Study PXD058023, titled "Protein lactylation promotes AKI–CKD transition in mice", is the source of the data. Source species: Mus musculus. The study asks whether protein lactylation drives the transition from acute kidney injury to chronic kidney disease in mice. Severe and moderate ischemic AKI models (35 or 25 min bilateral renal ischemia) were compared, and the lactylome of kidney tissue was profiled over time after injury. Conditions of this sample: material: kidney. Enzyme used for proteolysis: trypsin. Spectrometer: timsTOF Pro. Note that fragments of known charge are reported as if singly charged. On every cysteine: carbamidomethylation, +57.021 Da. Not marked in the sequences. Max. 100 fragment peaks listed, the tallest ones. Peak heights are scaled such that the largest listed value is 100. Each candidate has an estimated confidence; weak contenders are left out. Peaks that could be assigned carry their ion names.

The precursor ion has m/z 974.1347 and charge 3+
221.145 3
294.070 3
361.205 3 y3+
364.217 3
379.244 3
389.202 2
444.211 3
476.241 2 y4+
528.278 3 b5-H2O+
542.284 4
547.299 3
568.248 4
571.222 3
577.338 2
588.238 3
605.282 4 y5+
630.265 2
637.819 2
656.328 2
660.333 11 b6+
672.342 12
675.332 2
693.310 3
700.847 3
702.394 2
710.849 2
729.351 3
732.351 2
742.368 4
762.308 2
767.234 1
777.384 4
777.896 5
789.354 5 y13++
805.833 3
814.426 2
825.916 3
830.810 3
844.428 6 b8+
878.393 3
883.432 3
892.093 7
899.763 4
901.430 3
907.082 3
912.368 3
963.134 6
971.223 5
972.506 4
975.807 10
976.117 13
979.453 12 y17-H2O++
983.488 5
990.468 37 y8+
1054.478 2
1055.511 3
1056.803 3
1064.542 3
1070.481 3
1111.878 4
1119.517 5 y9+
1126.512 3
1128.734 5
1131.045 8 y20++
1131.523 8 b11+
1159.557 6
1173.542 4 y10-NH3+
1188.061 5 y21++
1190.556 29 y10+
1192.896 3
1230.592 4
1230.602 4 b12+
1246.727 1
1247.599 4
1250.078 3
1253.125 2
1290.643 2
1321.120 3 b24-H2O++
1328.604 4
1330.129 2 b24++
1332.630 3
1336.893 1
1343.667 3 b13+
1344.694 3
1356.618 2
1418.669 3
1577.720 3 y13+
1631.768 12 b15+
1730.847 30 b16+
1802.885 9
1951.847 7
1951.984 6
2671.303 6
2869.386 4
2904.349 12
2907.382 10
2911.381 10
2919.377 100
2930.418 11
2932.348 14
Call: TFPTVNPSTGEVICQVAEGNK[+86.0368]EDVDK - leaning; TFPTVNPSTGEVICQVAEGNKEDVDK[+86.0368] - doubtful
Positional isomers that this scan does not fully resolve.